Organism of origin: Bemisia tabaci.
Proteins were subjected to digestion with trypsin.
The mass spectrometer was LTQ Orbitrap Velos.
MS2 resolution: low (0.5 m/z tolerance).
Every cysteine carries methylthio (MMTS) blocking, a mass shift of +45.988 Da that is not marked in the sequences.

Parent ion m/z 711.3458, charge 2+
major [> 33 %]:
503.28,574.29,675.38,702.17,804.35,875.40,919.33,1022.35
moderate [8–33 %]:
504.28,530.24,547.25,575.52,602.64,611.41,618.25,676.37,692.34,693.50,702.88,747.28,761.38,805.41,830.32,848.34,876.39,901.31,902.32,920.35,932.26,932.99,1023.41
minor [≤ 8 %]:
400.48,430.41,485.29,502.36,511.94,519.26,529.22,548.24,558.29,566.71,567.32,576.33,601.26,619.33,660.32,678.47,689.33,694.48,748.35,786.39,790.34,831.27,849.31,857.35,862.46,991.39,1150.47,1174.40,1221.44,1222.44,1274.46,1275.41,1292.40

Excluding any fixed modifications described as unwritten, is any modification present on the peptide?
None to report.

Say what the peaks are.
ion	m/z
y5	503.28
y6	574.29
y7	675.38
y8	804.35
y9	875.40
y10	1022.35
y11	1150.47
y12²⁺	611.41
b5	547.25
b6	618.25
b7	747.28
b8	848.34
b9	919.33
b12	1174.40
b13	1275.41
y5-H2O	485.29
y8-H2O	786.39
y9-H2O	857.35
b5-H2O	529.22
b5-NH3	530.24
b6-NH3	601.26
b8-H2O	830.32
b9-H2O	901.31
a5	519.26
prec-H2O²⁺	702.17
y5 iso1	504.28
b5 iso1	548.24
b6 iso1	619.33
y7 iso1	676.37
b7 iso1	748.35
y8 iso1	805.41
b8 iso1	849.31
y9 iso1	876.39
b9 iso1	920.35
y10 iso1	1023.41

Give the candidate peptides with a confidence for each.
AEAQFAETAPSATK [very high, 99%]